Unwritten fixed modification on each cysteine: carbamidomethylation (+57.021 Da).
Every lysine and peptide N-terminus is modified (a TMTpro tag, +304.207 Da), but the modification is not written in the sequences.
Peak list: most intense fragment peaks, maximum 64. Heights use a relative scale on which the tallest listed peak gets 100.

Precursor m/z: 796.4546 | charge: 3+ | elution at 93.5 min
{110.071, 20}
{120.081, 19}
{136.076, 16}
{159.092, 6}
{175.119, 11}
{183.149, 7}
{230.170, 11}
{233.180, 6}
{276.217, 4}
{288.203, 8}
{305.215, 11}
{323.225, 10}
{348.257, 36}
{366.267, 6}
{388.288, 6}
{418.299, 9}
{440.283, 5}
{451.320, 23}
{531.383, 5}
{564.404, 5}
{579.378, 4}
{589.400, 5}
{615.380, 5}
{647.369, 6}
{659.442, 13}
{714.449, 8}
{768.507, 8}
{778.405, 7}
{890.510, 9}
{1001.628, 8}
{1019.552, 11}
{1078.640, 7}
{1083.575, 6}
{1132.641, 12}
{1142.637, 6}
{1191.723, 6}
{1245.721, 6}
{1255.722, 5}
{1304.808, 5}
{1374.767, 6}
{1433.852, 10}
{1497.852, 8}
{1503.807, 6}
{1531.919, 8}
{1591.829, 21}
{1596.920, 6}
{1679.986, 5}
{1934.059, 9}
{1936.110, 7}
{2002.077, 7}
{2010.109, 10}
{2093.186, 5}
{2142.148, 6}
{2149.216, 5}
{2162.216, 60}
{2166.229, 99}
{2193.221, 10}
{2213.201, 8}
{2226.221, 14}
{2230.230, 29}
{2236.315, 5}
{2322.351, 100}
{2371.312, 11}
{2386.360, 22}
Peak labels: F immonium = 120.081 | y(1) = 175.119 | y(2) = 288.203 | tag ion = 305.215 | y(7) = 890.510 | y(8) = 1019.552 | b(4)-CH4SO = 1078.640 | y(9) = 1132.641 | b(4) = 1142.637 | b(5)-CH4SO = 1191.723 | y(10) = 1245.721 | b(5) = 1255.722 | b(6)-CH4SO = 1304.808 | y(11) = 1374.767 | b(7)-CH4SO = 1433.852 | b(7) = 1497.852 | y(12) = 1503.807 | b(8) = 1596.920 | b(9)-CH4SO = 1679.986 | y(13) = 1936.110
Proposed sequence: M[+15.9949]KEEIIEVFVQELR
Probability: 99%
Molecular formula: C95[13C]14H181N21[15N]4O31S; Error: -0.3 ppm; Backbone bonds with an ion: 10 of 13; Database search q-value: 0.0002; Neutral mass: 2386.342 Da

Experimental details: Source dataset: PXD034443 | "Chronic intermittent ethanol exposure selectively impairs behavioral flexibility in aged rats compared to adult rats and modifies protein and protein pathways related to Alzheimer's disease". The origin of the sample is Rattus norvegicus. Recorded for this sample: material: hippocampus; time: aged (70 weeks old at start); tmt mix: ethanol gavage and water gavage rats; fraction: 4. Proteolysis: trypsin. The experiment used Q Exactive HF as its mass spectrometer.